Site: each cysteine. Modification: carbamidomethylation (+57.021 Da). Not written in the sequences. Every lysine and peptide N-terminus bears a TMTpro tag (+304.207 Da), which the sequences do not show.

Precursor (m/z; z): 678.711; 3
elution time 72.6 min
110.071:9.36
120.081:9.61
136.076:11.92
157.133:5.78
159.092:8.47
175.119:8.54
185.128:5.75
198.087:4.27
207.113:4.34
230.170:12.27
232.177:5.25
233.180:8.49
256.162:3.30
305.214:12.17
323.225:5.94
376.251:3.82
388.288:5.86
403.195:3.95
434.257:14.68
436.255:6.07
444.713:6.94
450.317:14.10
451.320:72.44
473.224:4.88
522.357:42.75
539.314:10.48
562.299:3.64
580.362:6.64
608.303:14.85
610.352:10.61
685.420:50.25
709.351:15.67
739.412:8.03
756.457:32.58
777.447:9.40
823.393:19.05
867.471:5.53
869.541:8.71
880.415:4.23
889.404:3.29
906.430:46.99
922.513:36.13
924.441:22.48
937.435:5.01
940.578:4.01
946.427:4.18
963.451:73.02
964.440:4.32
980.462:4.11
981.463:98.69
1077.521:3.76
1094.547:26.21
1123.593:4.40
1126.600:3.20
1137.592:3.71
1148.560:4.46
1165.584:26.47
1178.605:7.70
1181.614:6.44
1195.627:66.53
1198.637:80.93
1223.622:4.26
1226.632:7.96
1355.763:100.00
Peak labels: 981.463 [b7] | 963.451 [b7-18] | 451.320 [y1] | 685.420 [y3] | 906.430 [b6-18] | 522.357 [y2] | 756.457 [y4] | 1165.584 [b9] | 1094.547 [b8] | 924.441 [b6] | 823.393 [b5] | 709.351 [b4] | 608.303 [b3] | 305.214 [intact tag] | 136.076 [immonium Y] | 869.541 [y5] | 436.255 [b1] | 157.133 [int. LA-28] | 185.128 [int. LA] | 1148.560 [b9-17] | 964.440 [b7-17] | 940.578 [y6] | 1077.521 [b8-17] | 1137.592 [a9]
Sequence: MGDTNTGLALAYAK
P(correct): 0.99
Monoisotopic mass: 2033.1113 Da
Intensity explained: 54%
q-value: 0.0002
Organism: Rattus norvegicus
Neutral mass: 2033.111 Da
Residues the ladder does not order: G2-D3

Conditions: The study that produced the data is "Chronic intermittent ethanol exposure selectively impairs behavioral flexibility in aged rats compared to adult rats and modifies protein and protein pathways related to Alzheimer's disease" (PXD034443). Organism(s): Rattus norvegicus. Proteolysis was carried out with trypsin. Measurements were performed with Q Exactive HF as the instrument.